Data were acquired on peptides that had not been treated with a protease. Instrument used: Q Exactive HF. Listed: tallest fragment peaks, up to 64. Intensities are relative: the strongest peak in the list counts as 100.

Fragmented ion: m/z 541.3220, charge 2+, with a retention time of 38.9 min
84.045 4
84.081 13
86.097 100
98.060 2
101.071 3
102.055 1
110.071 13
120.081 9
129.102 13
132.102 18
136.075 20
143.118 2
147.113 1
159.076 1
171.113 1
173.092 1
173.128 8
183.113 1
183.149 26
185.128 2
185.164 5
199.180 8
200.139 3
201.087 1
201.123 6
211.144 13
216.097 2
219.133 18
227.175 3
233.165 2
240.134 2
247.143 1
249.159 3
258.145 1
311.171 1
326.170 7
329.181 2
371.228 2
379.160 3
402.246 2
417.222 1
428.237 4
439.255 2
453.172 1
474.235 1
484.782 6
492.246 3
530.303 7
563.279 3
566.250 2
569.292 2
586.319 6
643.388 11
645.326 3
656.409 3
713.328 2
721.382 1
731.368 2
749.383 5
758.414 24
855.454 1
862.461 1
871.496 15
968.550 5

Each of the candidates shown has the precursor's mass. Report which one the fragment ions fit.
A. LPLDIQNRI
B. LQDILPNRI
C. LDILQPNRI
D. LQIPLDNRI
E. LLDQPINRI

Which one? A, LPLDIQNRI.

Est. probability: 0.99
Fragment annotation:
86.097: imm L/I
183.149: a2
758.414: y6
132.102: y1
871.496: y7
211.144: b2
643.388: y5
530.303: y4
326.170: internal PLD
484.782: y8++
968.550: y8
84.045: imm Q-NH3
101.071: imm Q
439.255: b4
402.246: y3